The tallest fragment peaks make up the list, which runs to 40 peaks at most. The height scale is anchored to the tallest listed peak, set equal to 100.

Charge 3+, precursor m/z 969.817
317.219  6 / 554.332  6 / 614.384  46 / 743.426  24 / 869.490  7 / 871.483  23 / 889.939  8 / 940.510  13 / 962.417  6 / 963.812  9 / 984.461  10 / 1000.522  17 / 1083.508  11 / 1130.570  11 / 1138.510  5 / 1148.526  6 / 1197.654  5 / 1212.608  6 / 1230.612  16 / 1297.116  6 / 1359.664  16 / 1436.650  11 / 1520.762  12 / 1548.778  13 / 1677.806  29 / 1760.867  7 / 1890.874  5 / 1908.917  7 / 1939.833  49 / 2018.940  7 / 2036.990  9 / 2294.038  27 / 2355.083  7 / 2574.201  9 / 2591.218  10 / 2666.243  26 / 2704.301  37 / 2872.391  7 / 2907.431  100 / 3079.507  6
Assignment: LKPNTPFAATSSM[Dioxidation]GLETEEQEPSIIGK
How sure: 85%
Elemental formula: C125H203N31O46S | Theoretical neutral mass: 2906.4219 Da | Intensity explained: 76% | Cleavages seen: 13 of 26 | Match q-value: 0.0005 | Protein match: Protein-glutamine gamma-glutamyltransferase E (TGM3, Q08188) | Species: Homo sapiens | Observed mass: 2906.429 Da
Annotated peaks:
precursor: 2907.431
y6: 614.384
b25: 2704.301
b16: 1677.806
b21: 2294.038
y25: 2666.243
y7: 743.426
y8: 871.483
y9: 1000.522
y12: 1359.664
y11: 1230.612
b15: 1548.778
b9: 940.510
b24: 2591.218
y18^2: 984.461
b24-NH3: 2574.201
precursor-H2O^3: 963.812
b17^2: 889.939
b8: 869.490
b19-H2O: 2018.940
b17-H2O: 1760.867
b5: 554.332
y3: 317.219
y11-H2O: 1212.608
b18-NH3: 1890.874
b21-H2O^2: 1138.510

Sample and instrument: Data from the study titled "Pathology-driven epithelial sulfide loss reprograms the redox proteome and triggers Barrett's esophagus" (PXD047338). Organism of origin: Homo sapiens. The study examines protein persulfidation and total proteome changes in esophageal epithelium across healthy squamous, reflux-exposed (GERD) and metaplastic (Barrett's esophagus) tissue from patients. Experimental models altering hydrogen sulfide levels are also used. Sample details: material: esophageal biopsy. Enzyme: trypsin. The measurements were made on timsTOF Pro 2.